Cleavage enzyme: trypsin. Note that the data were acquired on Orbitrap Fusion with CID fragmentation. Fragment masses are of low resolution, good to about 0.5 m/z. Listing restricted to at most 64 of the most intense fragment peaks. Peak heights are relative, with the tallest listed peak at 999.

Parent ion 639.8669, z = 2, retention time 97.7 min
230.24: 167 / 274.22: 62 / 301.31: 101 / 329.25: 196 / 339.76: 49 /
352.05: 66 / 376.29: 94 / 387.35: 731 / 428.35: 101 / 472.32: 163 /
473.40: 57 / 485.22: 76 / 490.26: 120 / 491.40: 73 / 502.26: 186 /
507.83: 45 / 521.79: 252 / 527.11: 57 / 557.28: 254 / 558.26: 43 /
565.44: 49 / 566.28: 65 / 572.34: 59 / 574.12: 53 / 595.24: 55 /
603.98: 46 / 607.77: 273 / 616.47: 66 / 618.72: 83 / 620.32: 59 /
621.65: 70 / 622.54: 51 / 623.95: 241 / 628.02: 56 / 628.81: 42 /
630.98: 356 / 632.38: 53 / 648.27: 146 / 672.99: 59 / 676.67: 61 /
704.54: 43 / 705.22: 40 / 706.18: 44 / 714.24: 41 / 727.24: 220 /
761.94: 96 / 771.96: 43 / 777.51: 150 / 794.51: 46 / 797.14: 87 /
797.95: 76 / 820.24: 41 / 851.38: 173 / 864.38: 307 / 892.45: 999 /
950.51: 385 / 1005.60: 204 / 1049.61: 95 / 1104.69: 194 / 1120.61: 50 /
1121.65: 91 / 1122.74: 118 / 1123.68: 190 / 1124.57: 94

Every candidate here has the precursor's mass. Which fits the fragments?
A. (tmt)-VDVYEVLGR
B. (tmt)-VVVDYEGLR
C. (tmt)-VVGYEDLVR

C
Tally of matched b and y ions: 4 for A, 7 for B and 15 for C.

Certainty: 99%
Interpreted peaks: 274.22 (y2), 301.31 (a1), 329.25 (b1), 387.35 (y3), 428.35 (b2), 502.26 (y4), 630.98 (parent-H2O^2), 648.27 (b4), 777.51 (b5), 794.51 (y6), 851.38 (y7), 892.45 (b6), 950.51 (y8), 1005.60 (b7), 1104.69 (b8)